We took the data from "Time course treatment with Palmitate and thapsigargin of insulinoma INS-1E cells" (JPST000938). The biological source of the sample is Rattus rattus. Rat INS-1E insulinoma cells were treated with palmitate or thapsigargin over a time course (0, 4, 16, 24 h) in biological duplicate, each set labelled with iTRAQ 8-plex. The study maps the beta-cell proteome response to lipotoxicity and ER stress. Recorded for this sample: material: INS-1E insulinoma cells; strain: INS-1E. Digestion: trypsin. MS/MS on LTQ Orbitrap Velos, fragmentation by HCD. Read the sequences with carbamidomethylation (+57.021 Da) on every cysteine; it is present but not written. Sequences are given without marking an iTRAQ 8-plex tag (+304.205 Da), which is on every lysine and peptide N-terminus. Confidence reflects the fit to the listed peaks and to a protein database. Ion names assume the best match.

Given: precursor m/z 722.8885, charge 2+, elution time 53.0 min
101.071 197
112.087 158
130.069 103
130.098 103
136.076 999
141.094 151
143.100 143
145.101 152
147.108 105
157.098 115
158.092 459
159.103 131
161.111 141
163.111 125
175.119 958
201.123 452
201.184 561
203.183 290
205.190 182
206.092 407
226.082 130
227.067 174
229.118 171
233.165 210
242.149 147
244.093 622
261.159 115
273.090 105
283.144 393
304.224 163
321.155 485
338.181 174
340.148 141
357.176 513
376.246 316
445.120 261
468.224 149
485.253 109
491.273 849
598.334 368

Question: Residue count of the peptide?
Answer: The peptide has 9 residues.

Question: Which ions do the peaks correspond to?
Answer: 175.119 is y1, 338.181 is y2, 485.253 is y3, 598.334 is y4, 357.176 is y5^2+, 376.246 is b1, 491.273 is b2, 158.092 is y1-NH3, 321.155 is y2-NH3, 468.224 is y3-NH3, 201.123 is int DI-CO, 229.118 is int DI, 233.165 is int IF-CO, 242.149 is int IQ, 244.093 is int QD, 261.159 is int IF, 101.071 is imm(Q), 112.087 is imm(R-NH3), 136.076 is imm(Y)

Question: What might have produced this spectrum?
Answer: ADIQDIFYR
Confidence: 99%
Alternative assignments: nothing close

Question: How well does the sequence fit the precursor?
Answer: The expected m/z is 722.8905, making the error -2.8 ppm.